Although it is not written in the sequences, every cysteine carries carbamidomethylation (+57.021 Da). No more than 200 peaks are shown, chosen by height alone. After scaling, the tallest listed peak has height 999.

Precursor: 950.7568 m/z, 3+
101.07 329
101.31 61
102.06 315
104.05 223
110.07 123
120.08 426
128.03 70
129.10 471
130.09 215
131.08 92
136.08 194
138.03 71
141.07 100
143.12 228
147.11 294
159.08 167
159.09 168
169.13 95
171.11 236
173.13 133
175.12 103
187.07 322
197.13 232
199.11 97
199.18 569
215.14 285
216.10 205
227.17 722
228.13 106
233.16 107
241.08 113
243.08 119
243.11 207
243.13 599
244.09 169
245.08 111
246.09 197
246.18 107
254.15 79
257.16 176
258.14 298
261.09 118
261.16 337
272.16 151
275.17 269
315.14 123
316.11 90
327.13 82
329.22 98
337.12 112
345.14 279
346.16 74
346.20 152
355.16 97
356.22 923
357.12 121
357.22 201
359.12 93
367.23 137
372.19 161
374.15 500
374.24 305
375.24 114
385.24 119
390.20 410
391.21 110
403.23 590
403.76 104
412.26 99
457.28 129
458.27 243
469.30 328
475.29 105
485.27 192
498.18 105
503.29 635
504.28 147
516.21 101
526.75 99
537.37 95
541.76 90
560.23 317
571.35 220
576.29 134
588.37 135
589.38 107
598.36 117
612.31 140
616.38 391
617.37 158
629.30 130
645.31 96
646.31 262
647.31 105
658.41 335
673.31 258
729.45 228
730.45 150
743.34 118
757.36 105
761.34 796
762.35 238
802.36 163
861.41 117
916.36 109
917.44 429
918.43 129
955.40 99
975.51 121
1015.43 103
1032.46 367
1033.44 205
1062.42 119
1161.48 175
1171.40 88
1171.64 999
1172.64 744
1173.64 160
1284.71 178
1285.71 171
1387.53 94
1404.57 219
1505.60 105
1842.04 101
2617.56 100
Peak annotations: 147.11 (y1 +K), 761.34 (y7), 917.44 (y9 +GV), 1032.46 (y10 +D), 1161.48 (y11 +E), 1404.57 (y14 +GGE), 246.09 (b2 +MN), 374.15 (b3 +Q), 560.23 (b4 +W), 673.31 (b5 +L), 802.36 (b6 +E), 1062.42 (b8 +ME), 129.10 (y1-H2O), 130.09 (y1-NH3), 315.14 (y6-H2O^2), 743.34 (y7-H2O), 1015.43 (y10-NH3), 357.12 (b3-NH3), 916.36 (b7-NH3), 346.16 (a3), 216.10 (internal-TGG), 244.09 (internal-GGE), 254.15 (internal-GIT-H2O), 272.16 (internal-GIT), 316.11 (internal-GEE), 345.14 (internal-TGGE), 385.24 (internal-IGIT), 101.07 (imm. Q), 102.06 (imm. E), 104.05 (imm. M), 159.09 (imm. W), 762.35 (y7 13C)
Assignment: MNQWLEMEIGITGGEEDGVNNEAADK
Confidence: 90%
Modifications: none; Chemical formula: C118H184N32O46S2; Monoisotopic mass: 2849.2484 Da; Mass error: +0.1 ppm; Source protein: Fructose-bisphosphate aldolase (DASC09_045880, A0AAV5QQR6); Residues: 168-193; Neutral mass: 2849.249 Da; Order not shown by the fragments: M1-N2, M7-E8, I9-T12, G13-E15, G18-V19, N20-D25

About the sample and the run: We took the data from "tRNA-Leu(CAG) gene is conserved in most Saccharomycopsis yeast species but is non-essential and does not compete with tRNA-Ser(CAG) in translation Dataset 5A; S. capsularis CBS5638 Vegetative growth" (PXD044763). Sampled organism(s): Saccharomycopsis capsularis. Experimental condition: strain: CBS5638; material: cells; time: 3 days (vegetative growth); medium: YPD agar. Digestion of the proteins employed trypsin. Tandem mass spectra were obtained on Q Exactive by means of HCD fragmentation.